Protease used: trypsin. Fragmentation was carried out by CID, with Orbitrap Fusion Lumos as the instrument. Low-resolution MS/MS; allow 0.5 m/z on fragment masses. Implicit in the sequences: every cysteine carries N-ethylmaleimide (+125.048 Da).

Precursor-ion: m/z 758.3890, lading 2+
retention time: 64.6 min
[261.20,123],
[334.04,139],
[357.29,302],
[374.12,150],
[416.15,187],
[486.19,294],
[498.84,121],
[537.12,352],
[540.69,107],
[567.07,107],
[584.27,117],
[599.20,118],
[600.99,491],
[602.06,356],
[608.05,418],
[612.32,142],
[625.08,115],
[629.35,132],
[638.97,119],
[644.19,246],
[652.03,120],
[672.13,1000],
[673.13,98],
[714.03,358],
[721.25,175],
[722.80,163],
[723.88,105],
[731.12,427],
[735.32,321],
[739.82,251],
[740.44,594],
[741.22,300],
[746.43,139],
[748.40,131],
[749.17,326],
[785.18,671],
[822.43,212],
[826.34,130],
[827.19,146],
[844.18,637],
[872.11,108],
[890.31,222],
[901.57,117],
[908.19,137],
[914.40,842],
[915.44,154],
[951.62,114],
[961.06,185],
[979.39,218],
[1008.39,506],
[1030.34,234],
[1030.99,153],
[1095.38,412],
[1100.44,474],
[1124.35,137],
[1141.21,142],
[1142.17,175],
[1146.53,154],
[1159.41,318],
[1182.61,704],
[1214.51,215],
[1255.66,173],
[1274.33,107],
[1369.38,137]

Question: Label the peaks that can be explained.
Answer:
mz,ion
374.12,y4
537.12,y5 +Y
608.05,y6 +A
721.25,y7 +L
822.43,y8 +T
1008.39,y10 +GE
1095.38,y11 +S
1182.61,y12 +S
334.04,b3 +YGL
908.19,b9
979.39,b10 +A
1369.38,b14
890.31,b9-H2O
1124.35,b11-H2O
749.17,p-H2O^2

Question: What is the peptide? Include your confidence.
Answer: YGLSSGETLAYIGGK (high, 99%)

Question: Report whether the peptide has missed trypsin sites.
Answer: It has none.

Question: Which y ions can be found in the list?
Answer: y4, y5, y6, y7, y8, y10, y11 and y12.

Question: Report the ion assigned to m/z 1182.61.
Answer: The ion y12 accounts for m/z 1182.61: the last 12 residues (SSGETLAYIGGK), charge 1+.

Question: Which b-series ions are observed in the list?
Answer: b3, b9, b10 and b14.